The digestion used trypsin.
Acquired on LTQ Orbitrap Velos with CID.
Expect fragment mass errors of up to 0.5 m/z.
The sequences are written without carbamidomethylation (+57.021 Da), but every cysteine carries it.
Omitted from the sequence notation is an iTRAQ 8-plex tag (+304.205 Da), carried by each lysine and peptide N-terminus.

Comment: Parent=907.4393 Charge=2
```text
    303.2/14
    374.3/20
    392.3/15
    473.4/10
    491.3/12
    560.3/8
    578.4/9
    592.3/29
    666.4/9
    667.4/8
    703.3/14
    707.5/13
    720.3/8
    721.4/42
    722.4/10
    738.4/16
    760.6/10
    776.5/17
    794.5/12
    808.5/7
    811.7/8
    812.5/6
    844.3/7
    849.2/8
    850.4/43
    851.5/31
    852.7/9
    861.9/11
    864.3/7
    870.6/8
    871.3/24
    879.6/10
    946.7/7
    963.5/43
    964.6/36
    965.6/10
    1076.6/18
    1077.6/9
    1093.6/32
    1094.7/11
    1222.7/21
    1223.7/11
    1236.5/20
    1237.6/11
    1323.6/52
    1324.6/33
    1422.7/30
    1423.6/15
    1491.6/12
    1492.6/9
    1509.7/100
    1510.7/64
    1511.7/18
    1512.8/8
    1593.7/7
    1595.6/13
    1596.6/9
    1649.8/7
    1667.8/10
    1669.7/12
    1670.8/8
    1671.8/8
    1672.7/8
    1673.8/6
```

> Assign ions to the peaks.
{"y2": 303.2, "y4": 592.3, "y5": 721.4, "y6": 850.4, "y7": 963.5, "y8": 1076.6, "y9": 1236.5, "y10": 1323.6, "y11": 1422.7, "b1": 392.3, "b2": 491.3, "b3": 578.4, "b4": 738.4, "b7": 1093.6, "b8": 1222.7, "b2-H2O": 473.4, "b4-H2O": 720.3, "b6-H2O": 946.7, "y5 isotope": 722.4, "y8 isotope": 1077.6, "b7 isotope": 1094.7, "b8 isotope": 1223.7, "y9 isotope": 1237.6, "y10 isotope": 1324.6, "y11 isotope": 1423.6}

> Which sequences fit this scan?
SVSCILEECEQR
How sure: 0.99

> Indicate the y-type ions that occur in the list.
y2, y4, y5, y6, y7, y8, y9, y10 and y11.

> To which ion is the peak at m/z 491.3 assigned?
Peak m/z 491.3 -> b2: the first 2 residues (SV), charge 1+.

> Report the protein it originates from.
Poly [ADP-ribose] polymerase (Parp14, F1LZ05, Rattus norvegicus), residues 1296 to 1307 (shared; other genes: 1).